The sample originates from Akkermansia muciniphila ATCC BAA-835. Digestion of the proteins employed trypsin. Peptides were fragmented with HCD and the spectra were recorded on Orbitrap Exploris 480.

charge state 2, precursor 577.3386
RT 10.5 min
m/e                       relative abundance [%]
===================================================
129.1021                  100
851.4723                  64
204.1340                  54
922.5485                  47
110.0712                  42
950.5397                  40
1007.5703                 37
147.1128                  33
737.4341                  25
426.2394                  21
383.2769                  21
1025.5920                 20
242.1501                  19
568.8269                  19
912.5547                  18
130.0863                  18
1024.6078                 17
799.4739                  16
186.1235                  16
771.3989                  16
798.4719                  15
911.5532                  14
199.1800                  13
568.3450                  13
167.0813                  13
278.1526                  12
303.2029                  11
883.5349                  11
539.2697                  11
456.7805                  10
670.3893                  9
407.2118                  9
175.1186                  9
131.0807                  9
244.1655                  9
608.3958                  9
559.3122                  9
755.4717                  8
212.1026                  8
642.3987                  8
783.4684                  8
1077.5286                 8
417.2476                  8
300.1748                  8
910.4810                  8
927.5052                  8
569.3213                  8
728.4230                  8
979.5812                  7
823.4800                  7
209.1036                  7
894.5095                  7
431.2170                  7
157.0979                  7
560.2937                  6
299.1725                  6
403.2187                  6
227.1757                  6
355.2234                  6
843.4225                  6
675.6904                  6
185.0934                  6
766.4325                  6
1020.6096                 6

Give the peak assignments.
y1 147.1128, y2 204.1340, y3 303.2029, y4 417.2476, y7 771.3989, y8 927.5052, b2 227.1757, b3 383.2769, b5 608.3958, b6 737.4341, b7 851.4723, b7²⁺ 426.2394, b8 950.5397, b9 1007.5703, y1-H2O 129.1021, y1-NH3 130.0863, y2-H2O 186.1235, y8-NH3 910.4810, a2 199.1800, a7 823.4800, a8 922.5485, p-NH3²⁺ 568.8269, internal VG 157.0979

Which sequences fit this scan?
{"ILRPQENVGK": "99%"}